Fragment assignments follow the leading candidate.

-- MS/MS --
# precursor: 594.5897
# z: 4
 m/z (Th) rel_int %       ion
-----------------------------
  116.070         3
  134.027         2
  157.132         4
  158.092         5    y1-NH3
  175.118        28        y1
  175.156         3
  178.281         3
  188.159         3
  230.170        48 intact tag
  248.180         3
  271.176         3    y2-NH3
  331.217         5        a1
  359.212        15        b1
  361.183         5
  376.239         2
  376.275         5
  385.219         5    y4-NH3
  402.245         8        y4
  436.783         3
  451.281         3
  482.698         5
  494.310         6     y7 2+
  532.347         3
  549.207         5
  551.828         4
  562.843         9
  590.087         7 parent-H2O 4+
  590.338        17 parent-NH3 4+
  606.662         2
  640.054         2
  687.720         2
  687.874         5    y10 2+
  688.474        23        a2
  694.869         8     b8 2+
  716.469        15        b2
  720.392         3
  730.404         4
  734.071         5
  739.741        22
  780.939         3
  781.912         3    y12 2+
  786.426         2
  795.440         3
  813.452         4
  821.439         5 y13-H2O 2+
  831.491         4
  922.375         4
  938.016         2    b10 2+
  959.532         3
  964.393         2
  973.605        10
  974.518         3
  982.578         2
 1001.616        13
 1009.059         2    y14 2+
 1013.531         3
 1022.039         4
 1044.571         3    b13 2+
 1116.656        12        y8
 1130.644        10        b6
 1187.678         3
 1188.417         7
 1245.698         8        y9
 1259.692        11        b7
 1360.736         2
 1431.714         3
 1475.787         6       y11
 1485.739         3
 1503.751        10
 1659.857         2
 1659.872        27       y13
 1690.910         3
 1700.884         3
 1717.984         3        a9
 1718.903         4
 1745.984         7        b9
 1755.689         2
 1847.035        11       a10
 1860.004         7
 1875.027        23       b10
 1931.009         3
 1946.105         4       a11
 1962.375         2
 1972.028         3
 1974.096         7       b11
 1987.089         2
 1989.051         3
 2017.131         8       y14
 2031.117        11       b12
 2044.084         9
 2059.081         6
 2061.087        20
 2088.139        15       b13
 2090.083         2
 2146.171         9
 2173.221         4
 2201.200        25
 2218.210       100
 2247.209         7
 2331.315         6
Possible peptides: {"(tmt)-EK(tmt)PSTEEEK(tmt)EVGGLR": "99%"}
Calculated mass: 2374.3312 Da; Cleavages seen: 14 of 14; Precursor neutral mass: 2374.330 Da; Stretches of unproven order: none

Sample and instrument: Biological source: Mus musculus. Experimental condition: strain: C57BL/6J; genotype: wild type. The digesting enzyme was trypsin. The experiment used Orbitrap Fusion Lumos as its mass spectrometer.